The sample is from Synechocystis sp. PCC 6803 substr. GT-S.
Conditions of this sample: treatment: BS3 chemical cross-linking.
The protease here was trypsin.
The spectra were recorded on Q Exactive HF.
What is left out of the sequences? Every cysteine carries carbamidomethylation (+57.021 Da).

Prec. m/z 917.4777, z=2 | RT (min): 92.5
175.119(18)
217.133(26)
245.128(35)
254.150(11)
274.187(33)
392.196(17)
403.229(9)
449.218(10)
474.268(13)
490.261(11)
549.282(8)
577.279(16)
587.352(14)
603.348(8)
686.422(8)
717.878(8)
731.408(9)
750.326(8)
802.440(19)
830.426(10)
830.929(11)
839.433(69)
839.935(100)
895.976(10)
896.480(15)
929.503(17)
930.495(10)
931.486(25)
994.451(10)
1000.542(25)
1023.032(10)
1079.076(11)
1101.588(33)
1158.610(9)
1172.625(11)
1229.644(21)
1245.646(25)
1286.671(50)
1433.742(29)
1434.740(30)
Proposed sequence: [Carbamyl]-LPFFGGATANEVLAEVR
Confidence: probable, 85%
Mods: carbamylation on the N-terminus
Elemental formula: C83H128N22O25
Taxon: Synechocystis sp.
Order not fixed by the main ion series: N10-E11
Ion assignments: 175.119: y1, 217.133: internal-PF-CO, 245.128: internal-PF, 254.150: b2, 274.187: y2, 392.196: internal-PFF, 403.229: y3, 449.218: internal-PFFG, 474.268: y4, 577.279: internal-PFFGGA, 587.352: y5, 686.422: y6, 830.426: y16-H2O++, 830.929: y16-H2O++ isotope, 839.433: y16++, 839.935: y16++ isotope, 929.503: y8, 1000.542: y9, 1101.588: y10, 1172.625: y11, 1229.644: y12, 1286.671: y13, 1433.742: y14, 1434.740: y14 isotope